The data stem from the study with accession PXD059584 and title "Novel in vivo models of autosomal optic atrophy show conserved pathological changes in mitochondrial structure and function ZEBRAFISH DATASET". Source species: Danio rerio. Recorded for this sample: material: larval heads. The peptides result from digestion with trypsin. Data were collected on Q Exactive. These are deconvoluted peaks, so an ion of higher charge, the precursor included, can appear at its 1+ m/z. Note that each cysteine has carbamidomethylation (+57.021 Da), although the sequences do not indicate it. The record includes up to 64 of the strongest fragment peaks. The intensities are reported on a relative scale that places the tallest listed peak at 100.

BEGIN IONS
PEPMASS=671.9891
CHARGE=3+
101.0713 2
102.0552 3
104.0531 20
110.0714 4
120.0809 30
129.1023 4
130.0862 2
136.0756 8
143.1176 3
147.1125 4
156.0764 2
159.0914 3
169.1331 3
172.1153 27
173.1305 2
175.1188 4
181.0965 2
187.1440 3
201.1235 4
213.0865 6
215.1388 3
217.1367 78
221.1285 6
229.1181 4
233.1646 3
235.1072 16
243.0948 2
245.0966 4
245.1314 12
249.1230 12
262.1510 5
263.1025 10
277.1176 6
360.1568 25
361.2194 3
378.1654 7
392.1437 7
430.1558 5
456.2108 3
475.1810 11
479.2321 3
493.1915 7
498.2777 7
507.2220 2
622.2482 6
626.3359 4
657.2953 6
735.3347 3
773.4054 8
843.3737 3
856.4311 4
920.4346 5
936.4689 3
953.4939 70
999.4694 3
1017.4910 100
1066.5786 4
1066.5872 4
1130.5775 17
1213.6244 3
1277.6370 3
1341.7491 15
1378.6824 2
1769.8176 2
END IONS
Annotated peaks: y_1 +R (175.1188) | y_2 +S (262.1510) | y_3 +V (361.2194) | y_4 +H (498.2777) | y_5 +Q (626.3359) | y_6 +F (773.4054) | y_7 +M[+15.9949] (920.4346) | y_8 +P (1017.4910) | y_9 +L (1130.5775) | y_10 +F (1277.6370) | y_11 +T (1378.6824) | y_14 +DFE (1769.8176) | b_2 +MI (245.1314) | b_3 +D (360.1568) | b_4 +F (507.2220) | y_8-CH4SO (953.4939) | y_8-H2O (999.4694) | y_9-CH4SO (1066.5786) | a_2 (217.1367) | a_4 (479.2321) | int ID-CO (201.1235) | int TF-CO (221.1285) | int ID (229.1181) | int DF-CO (235.1072) | int PM[+15.9949] (245.0966) | int TF (249.1230) | int DF (263.1025) | int FE (277.1176) | int FET (378.1654) | int DFE (392.1437) | int DFET (493.1915) | Imm-Q (101.0713) | Imm-E (102.0552) | Imm-M (104.0531) | Imm-H (110.0714) | Imm-F (120.0809)
Candidates, best first: {"MIDFETFLPM[+15.9949]FQHVSR": "very high, 99%"}
Calculated monoisotopic mass: 2012.9488 Da
Precursor mass error: -1.7 ppm
Explained intensity: 78%
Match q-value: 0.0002
Protein match: Myosin light chain 4 (myl4, Q4QRD2)
Location: 100-115
Precursor neutral mass: 2012.945 Da
Order not fixed by the main ion series: M1-I2